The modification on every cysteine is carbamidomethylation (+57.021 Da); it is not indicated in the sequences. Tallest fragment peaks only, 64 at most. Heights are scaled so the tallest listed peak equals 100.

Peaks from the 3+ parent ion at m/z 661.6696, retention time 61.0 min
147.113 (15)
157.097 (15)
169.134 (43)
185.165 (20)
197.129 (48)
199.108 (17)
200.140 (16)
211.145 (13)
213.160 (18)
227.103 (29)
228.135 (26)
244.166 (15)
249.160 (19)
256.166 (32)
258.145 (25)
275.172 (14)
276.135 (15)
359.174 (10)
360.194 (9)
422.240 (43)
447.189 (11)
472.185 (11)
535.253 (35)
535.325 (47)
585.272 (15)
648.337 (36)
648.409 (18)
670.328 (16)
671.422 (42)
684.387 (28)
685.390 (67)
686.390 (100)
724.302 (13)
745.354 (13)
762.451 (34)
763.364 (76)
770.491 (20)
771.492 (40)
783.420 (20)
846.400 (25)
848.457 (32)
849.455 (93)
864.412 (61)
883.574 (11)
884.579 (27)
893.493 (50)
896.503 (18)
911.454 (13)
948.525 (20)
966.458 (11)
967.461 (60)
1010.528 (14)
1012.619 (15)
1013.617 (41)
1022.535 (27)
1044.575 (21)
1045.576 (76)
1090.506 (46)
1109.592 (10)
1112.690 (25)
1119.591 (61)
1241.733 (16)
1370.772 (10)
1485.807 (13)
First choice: KGEGYLDTPEMNILFQK (confidence 99%)
Formula: C89H139N21O28S
Precursor mass error: +2.5 ppm
Explained intensity: 35%
Cleavages seen: 12 of 16
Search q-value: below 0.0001
Precursor neutral mass: 1981.987 Da
Order not shown by the fragments: K1-Y5
Identified fragments:
147.113 (15) y1
157.097 (15) ?
169.134 (43) ?
185.165 (20) ?
197.129 (48) ?
199.108 (17) ?
200.140 (16) ?
211.145 (13) ?
213.160 (18) ?
227.103 (29) ?
228.135 (26) ?
244.166 (15) ?
249.160 (19) ?
256.166 (32) ?
258.145 (25) y2-NH3
275.172 (14) y2
276.135 (15) ?
359.174 (10) int(MNI)
360.194 (9) ?
422.240 (43) y3
447.189 (11) ?
472.185 (11) int(PEMN)
535.253 (35) b5
535.325 (47) y4
585.272 (15) int(PEMNI)
648.337 (36) b6
648.409 (18) y5
670.328 (16) ?
671.422 (42) ?
684.387 (28) ?
685.390 (67) ?
686.390 (100) ?
724.302 (13) ?
745.354 (13) b7-H2O
762.451 (34) y6
763.364 (76) b7
770.491 (20) ?
771.492 (40) ?
783.420 (20) ?
846.400 (25) b8-H2O
848.457 (32) ?
849.455 (93) ?
864.412 (61) b8
883.574 (11) ?
884.579 (27) ?
893.493 (50) y7
896.503 (18) ?
911.454 (13) ?
948.525 (20) ?
966.458 (11) ?
967.461 (60) ?
1010.528 (14) ?
1012.619 (15) ?
1013.617 (41) ?
1022.535 (27) y8
1044.575 (21) ?
1045.576 (76) ?
1090.506 (46) b10
1109.592 (10) ?
1112.690 (25) ?
1119.591 (61) y9
1241.733 (16) ?
1370.772 (10) ?
1485.807 (13) ?

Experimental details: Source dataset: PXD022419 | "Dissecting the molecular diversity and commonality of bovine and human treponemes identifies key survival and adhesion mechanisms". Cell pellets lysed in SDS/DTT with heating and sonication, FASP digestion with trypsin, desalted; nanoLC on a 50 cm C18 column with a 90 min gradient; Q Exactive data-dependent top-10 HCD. Recorded for this sample: organism: Treponema phagedenis; material: cell pellet. The proteins had been digested by trypsin. The mass spectrometer was Q Exactive.